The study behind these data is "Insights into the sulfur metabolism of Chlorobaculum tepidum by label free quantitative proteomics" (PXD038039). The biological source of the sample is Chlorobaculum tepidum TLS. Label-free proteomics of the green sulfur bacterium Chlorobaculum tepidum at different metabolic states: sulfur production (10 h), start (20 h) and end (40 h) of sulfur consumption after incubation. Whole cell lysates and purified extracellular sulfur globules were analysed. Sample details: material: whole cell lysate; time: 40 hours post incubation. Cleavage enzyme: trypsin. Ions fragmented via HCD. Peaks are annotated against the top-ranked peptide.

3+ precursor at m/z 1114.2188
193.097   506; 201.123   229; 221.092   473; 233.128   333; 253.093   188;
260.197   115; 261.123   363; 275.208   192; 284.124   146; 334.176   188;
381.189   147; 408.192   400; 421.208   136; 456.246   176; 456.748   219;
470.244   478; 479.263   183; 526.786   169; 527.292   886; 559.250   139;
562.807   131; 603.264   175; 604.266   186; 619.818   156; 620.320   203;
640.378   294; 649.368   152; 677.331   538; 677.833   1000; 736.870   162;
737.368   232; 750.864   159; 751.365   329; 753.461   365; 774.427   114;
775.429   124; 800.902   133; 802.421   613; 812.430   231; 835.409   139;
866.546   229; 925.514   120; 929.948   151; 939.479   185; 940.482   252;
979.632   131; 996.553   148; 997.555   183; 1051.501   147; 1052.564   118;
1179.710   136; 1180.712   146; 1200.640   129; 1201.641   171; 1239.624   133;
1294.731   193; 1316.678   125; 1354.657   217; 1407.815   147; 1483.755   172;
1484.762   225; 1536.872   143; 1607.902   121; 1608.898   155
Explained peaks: y2 260.197; int(PAD) 284.124; int(FVS) 334.176; b8++ 470.244; b9++ 526.786; b4 527.292; int(PADGFA) 559.250; b11++ 619.818; b11++ 13C 620.320; y5 649.368; b12++ 677.331; b13++ 750.864; a7 774.427; b7 802.421; y6 812.430; b15-NH3++ 835.409; y7 925.514; b8 939.479; y8 996.553; y8 13C 997.555; b9 1052.564; y10 1200.640; y10 13C 1201.641; y13 1483.755; y13 13C 1484.762
ID: LRQEFGAHLADDFVSGNPADGFAIYNQFLK, probability 90%
Mods: none; Explained intensity: 39%; Bond coverage: 14 of 29; Source protein: Carboxyl-terminal protease (prc, Q8KDJ6); Position in protein: 71-100; Measured neutral mass: 3339.635 Da; Order not shown by the fragments: L1-E4, F5-A7, A10-D11, V14-N17, P18-D20, G21-F22, N26-F28, L29-K30